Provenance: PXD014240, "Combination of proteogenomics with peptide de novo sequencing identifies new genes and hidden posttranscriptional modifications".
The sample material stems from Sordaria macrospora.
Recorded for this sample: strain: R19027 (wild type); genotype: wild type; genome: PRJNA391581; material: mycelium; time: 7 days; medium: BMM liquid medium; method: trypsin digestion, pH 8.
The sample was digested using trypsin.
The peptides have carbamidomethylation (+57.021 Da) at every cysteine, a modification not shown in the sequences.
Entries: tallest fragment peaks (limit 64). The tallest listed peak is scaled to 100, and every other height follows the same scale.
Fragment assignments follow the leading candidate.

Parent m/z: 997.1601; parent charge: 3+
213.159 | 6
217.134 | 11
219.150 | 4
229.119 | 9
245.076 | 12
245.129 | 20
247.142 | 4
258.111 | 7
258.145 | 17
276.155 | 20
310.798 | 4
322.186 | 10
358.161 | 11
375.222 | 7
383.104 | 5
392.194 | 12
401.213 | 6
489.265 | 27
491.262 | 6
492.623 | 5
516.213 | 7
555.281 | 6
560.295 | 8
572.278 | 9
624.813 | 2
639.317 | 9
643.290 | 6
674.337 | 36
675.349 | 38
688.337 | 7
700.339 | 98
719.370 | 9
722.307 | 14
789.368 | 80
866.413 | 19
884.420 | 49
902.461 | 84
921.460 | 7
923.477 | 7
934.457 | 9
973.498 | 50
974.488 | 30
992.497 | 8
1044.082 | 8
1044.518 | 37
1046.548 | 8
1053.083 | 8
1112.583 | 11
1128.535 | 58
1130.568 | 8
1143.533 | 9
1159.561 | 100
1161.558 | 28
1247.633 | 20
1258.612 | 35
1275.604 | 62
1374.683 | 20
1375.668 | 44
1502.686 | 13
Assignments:
1159.561,y11+
700.339,b6+
902.461,y8+
789.368,y7+
1275.604,b11+
1128.535,b10+
973.498,y9+
884.420,b8+
675.349,internal PSPFFV
1044.518,y10+
674.337,y6+
1258.612,y12+
489.265,y4+
276.155,y2+
1374.683,b12+
245.129,internal PF
866.413,b15++
258.145,y2-H2O+
1502.686,y14+
392.194,internal PFF
245.076,internal DE
358.161,internal LDE
322.186,b3+
719.370,internal PFFVLD
229.119,internal LD
572.278,b5+
560.295,y5+
516.213,internal HSYQ
375.222,y3+
491.262,internal PFFV
213.159,internal VL
247.142,internal FV
219.150,internal FV-CO
Peptide: AIHSYQPSPFFVLDEVDAALDNANVEK
How sure: confident
Close rivals: none
Modifications: none | Elemental formula: C135H201N33O44 | Calculated mass: 2988.4505 Da | Precursor mass error: +2.7 ppm | Explained intensity: 77% | Bond coverage: 19 of 26 | Organism: Sordaria macrospora | Observed mass: 2988.458 Da | Order not shown by the fragments: A1-H3, S4-Y5, P7-S8, P9-F10, D14-E15, E26-K27